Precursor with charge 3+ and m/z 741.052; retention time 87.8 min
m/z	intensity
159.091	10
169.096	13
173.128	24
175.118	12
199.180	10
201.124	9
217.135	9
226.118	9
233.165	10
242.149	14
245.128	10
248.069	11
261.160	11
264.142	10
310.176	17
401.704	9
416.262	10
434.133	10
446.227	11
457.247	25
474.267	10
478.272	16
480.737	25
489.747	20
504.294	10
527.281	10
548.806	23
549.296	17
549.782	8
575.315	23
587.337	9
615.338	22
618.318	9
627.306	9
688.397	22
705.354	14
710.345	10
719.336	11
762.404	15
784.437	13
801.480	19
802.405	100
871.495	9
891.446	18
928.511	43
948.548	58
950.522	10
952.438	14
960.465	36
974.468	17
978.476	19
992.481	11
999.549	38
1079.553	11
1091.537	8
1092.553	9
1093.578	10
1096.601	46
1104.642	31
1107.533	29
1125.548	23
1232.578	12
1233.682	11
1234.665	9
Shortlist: {"AAVVHHFESFPAGSTLIFYK": "firm"}
Theoretical neutral mass: 2220.1368 Da | Explained intensity: 48% | From protein: Torsin-1A-interacting protein 2 (TOR1AIP2, Q8NFQ8)
Ions assigned:
- internal-PA, 169.096
- internal-FP-CO, 217.135
- internal-PAG, 226.118
- internal-IF-CO, 233.165
- b3, 242.149
- internal-FP, 245.128
- internal-IF, 261.160
- y2, 310.176
- b8(2+), 446.227
- y3, 457.247
- b5, 478.272
- b9-H2O(2+), 480.737
- b9(2+), 489.747
- internal-PAGSTL, 527.281
- y10(2+), 548.806
- a6, 587.337
- b6, 615.338
- b14-H2O(2+), 710.345
- b7, 762.404
- y7, 871.495
- b8, 891.446
- y8, 928.511
- b9-H2O, 960.465
- b9, 978.476
- y9, 999.549
- y10, 1096.601
- b10-H2O, 1107.533
- b10, 1125.548
Another precursor seems to contribute: GPHLVQSDGTVPFWAHAGNAIPSSDQIR, charge 4, m/z 740.12; its peaks: y1 175.118, y3 416.262, b5 504.294, y5 618.318, y6 705.354, y7 802.405, b10 992.481

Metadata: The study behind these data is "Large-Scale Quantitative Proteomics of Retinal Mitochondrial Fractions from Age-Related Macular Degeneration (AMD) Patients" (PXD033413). Sample from Homo sapiens. Sample conditions: material: retinal pigment epithelium, organelle-enriched fraction; clinical group: no AMD (Minnesota Grading System stage 1). Digestion protease: trypsin. Instrument used: Orbitrap Fusion Lumos.